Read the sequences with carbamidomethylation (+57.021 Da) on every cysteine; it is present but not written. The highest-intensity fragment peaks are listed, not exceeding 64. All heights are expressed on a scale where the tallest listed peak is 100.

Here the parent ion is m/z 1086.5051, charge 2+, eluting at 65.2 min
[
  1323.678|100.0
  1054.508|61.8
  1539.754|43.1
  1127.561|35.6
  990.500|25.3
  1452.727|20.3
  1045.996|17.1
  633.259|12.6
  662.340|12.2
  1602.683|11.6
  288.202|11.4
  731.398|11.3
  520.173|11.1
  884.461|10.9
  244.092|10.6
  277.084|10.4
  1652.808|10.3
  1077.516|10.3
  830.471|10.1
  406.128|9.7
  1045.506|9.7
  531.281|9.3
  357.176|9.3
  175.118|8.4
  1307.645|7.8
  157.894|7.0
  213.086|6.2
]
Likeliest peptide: M(ox)EENLSEPVHCVSLNEIR (99%)
Mods: oxidation on M1
Formula: C89H146N26O33S2
Calculated monoisotopic mass: 2170.9987 Da
Precursor error: -1.4 ppm
Backbone bonds with an ion: 13 of 17
Organism: Homo sapiens
Neutral mass: 2170.996 Da
Residues the ladder does not order: M1-E2, P8-V9, S13-L14, N15-E16
Peak assignments: 175.118 (y1), 213.086 (b2-CH4SO), 244.092 (internal EN), 277.084 (b2), 288.202 (y2), 357.176 (internal ENL), 406.128 (b3), 520.173 (b4), 531.281 (y4), 633.259 (b5), 662.340 (y11^2+), 731.398 (y6), 830.471 (y7), 990.500 (y8), 1054.508 (p-CH4SO^2+), 1077.516 (p-H2O^2+), 1127.561 (y9), 1323.678 (y11), 1452.727 (y12), 1539.754 (y13)

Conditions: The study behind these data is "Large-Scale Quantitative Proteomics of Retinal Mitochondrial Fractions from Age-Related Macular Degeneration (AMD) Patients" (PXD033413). Origin (species): Homo sapiens. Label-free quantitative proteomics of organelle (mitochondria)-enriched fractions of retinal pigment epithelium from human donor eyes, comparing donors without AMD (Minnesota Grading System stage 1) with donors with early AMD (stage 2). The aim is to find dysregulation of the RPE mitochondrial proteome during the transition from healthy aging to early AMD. The sample: material: retinal pigment epithelium, organelle-enriched fraction; clinical group: early AMD (Minnesota Grading System stage 2). The proteins were cleaved with trypsin. Instrument used: Orbitrap Fusion Lumos.